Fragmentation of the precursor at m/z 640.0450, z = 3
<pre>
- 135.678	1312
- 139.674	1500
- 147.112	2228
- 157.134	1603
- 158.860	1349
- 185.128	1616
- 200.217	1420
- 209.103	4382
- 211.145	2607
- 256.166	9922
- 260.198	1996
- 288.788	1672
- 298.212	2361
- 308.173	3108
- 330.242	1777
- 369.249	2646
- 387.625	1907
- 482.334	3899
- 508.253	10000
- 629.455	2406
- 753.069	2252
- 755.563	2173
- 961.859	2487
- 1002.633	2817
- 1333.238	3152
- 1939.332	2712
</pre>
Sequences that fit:
1. AHVEAPIAGSMILAAILLK (confidence 90%)
Elemental formula: C88H152N22O23S; Calculated mass: 1917.1121 Da; Precursor mass error: +0.5 ppm; Explained intensity: 49%; Observed mass: 1917.113 Da; Stretches of unproven order: A1-H2, E4-A5, P6-L17
Assigned peaks: b5 508.253 | int(LAA) 256.166 | b2 209.103 | b3 308.173 | int(ILAA) 369.249 | int(ILA) 298.212 | y1 147.112 | y2 260.198

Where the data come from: Sample species: Mus musculus. Conditions of this sample: material: heart mitochondria; extract: digitonin, BN-PAGE gel slices. The proteins underwent trypsin digestion. Instrument | Q Exactive. Charge deconvolution was applied to those fragments whose charge was readable.